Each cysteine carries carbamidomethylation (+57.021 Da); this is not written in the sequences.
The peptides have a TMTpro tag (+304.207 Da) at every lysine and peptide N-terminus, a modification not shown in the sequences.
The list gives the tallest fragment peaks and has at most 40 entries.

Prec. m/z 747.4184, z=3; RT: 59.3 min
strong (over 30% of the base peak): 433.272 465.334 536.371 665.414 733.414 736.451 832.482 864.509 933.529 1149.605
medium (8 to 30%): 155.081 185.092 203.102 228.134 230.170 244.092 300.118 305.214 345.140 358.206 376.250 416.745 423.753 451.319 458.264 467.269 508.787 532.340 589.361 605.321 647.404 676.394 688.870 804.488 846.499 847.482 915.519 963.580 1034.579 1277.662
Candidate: no confident match
Precursor neutral mass: 2239.233 Da

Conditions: Sample origin: Homo sapiens. The proteins were cleaved with trypsin. The instrument was Orbitrap Exploris 480, and the fragmentation method was HCD.